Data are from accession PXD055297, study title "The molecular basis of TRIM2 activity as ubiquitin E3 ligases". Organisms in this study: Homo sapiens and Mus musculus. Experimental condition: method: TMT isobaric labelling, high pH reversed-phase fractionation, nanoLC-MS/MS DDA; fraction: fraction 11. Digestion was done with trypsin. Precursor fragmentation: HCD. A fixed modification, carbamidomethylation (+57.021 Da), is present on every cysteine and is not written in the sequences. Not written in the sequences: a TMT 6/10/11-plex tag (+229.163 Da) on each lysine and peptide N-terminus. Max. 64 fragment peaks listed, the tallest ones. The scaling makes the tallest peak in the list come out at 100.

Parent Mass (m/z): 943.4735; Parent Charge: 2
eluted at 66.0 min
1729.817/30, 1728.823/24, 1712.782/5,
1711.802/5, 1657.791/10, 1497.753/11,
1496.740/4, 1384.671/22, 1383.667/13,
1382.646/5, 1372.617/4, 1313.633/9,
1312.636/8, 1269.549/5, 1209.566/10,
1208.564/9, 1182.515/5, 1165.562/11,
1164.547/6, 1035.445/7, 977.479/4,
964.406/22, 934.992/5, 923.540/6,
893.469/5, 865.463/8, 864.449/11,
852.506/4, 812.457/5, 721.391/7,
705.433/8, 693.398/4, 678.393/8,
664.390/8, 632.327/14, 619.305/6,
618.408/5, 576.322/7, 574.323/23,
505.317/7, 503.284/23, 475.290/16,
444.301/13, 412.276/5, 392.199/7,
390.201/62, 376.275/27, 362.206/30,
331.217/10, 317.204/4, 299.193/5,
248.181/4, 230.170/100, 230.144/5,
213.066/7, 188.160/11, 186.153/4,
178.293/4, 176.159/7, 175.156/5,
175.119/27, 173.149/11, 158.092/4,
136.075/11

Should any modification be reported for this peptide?
Yes, the peptide carries deamidation on N6.

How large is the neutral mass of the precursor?
Take the m/z, subtract 1.00728, multiply what remains by 2, and you get 1884.932 Da.

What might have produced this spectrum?
1. CIAFGN[Deamidated]EGEYVAAVR (prob. 85%)

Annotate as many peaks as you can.
136.075  imm. Y
158.092  y1-NH3
175.119  y1
230.170  tag ion
362.206  a1
390.201  b1
475.290  a2
503.284  b2
574.323  b3
678.393  y6
693.398  a4
721.391  b4
864.449  y8
1165.562  y11
1208.564  b9
1209.566  b9 isotope
1312.636  y12
1313.633  y12 isotope
1383.667  y13
1384.671  y13 isotope
1496.740  y14
1711.802  b14

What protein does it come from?
WD repeat-containing protein 75 (Wdr75, Q3U821, Mus musculus), residues 159 to 173.

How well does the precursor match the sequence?
From the calculated m/z, 943.4694, an error of +4.3 ppm follows.

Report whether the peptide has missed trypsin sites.
No site was missed.

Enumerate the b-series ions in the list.
b1, b2, b3, b4, b9 and b14.